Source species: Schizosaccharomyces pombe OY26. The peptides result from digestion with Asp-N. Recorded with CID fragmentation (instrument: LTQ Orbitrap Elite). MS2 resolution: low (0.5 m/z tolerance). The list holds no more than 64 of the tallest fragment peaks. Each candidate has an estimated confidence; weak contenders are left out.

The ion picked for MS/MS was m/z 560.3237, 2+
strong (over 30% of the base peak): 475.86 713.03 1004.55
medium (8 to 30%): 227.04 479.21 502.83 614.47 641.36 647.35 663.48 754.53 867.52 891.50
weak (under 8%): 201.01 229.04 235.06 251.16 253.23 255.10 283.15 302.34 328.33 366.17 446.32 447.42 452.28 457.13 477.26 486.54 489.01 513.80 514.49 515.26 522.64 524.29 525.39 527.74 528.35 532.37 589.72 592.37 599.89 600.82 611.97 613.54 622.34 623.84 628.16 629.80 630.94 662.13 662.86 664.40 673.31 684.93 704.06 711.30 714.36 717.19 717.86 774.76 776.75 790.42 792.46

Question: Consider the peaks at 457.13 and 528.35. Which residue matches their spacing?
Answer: Gap: 71.22 | Match: alanine (A) | Residue mass: 71.04

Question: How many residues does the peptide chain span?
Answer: 10 residues in total.

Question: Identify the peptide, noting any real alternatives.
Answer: {"DIVEALLLHP": 0.95}

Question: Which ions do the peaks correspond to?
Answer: {"229.04": "b2", "253.23": "y2", "366.17": "y3", "457.13": "b4", "479.21": "y4", "502.83": "y9 2+ or b9 2+", "528.35": "b5", "592.37": "y5", "641.36": "b6", "663.48": "y6", "754.53": "b7", "792.46": "y7", "867.52": "b8", "891.50": "y8", "1004.55": "y9 or b9"}

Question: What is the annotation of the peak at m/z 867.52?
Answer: m/z 867.52 is due to b8, that is, the first 8 residues (DIVEALLL), charge 1+.

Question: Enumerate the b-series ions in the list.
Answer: b2, b4, b5, b6, b7 and b8.

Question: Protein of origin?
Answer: Oxysterol-binding protein homolog C2F12.05c (SPBC2F12.05c, O14340), residues 103 to 112.